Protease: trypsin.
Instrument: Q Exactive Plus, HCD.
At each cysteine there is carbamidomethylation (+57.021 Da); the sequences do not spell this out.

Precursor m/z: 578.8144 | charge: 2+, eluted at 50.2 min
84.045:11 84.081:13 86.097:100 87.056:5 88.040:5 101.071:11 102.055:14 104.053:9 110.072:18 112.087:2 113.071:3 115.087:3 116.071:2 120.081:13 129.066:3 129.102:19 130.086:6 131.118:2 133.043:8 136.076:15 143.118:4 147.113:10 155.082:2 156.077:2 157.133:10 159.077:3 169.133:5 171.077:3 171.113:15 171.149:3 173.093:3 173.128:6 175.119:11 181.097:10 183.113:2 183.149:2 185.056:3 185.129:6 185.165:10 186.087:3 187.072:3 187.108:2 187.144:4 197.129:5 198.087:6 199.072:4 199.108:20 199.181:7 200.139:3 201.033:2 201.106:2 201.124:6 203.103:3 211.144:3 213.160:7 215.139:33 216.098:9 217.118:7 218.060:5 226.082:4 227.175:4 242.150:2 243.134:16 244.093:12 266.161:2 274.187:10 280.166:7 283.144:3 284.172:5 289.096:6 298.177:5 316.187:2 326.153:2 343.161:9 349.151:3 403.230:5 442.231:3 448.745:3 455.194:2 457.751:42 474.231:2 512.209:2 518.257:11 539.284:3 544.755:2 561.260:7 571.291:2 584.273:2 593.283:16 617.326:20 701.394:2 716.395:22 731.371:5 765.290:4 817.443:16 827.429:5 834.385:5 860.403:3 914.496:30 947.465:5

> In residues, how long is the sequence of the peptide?
10 amino acid residues.

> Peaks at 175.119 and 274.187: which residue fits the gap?
Gap 99.068: valine (V), residue mass 99.068.

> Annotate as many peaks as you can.
175.119	y1
274.187	y2
403.230	y3
518.257	y4
617.326	y5
716.395	y6
817.443	y7
914.496	y8
457.751	y8^2
243.134	b2
448.745	y8-18^2
215.139	a2
280.166	internal-PTV-18
298.177	internal-PTV
84.045	imm E-18
86.097	imm L/I
88.040	imm D
102.055	imm E
112.087	imm R-17

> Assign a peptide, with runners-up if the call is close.
LEPTVVDEVR [0.99]

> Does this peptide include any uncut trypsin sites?
No missed sites.

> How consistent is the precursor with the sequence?
Theory gives m/z 578.8141; the error is then +0.6 ppm.